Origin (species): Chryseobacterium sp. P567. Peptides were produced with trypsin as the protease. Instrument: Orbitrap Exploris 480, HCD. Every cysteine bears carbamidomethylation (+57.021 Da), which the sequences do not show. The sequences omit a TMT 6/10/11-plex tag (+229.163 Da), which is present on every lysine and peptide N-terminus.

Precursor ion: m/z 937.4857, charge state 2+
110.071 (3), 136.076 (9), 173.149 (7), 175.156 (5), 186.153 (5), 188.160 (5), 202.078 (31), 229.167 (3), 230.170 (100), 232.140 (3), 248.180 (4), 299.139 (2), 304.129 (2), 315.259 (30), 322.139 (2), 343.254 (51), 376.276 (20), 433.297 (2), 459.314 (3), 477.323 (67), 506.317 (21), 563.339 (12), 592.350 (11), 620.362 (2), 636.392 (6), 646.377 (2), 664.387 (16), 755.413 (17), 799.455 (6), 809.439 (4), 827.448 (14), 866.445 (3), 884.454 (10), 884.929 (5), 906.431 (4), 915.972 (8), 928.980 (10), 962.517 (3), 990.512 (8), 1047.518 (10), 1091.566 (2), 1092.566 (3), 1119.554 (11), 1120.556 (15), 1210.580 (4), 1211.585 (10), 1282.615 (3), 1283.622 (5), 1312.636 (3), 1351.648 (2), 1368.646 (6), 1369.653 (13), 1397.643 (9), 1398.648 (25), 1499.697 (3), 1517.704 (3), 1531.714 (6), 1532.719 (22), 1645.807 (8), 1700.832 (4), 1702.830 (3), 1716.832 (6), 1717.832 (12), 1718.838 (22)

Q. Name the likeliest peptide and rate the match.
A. LYGTYYEYDTK
Certainty: confident

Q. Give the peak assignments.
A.
136.076 → imm(Y)
230.170 → tag ion
304.129 → internal YGT-H2O
315.259 → a1
322.139 → internal YGT
343.254 → b1
376.276 → y1
459.314 → y2-H2O
477.323 → y2
506.317 → b2
563.339 → b3
592.350 → y3
636.392 → a4
646.377 → b4-H2O
664.387 → b4
755.413 → y4
799.455 → a5
809.439 → b5-H2O
827.448 → b5
866.445 → y5-H2O
884.454 → y5
962.517 → a6
990.512 → b6
1047.518 → y6
1091.566 → a7
1092.566 → a7 13C
1119.554 → b7
1120.556 → b7 13C
1210.580 → y7
1282.615 → b8
1283.622 → b8 13C
1368.646 → y9
1369.653 → a9
1397.643 → b9
1531.714 → y10

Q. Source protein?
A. Peptidase S9 (AOB46_01100, A0A0N0IXZ1, Chryseobacterium indologenes), residues 374 to 384 (other genes whose proteins hold it: 1).

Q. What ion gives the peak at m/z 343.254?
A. Ion b1 is the peak at m/z 343.254: the first residue (L), charge 1+.

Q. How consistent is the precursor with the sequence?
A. The calculated m/z equals 937.4848; accordingly, the error equals +0.9 ppm.

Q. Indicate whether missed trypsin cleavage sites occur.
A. Missed cleavages: none.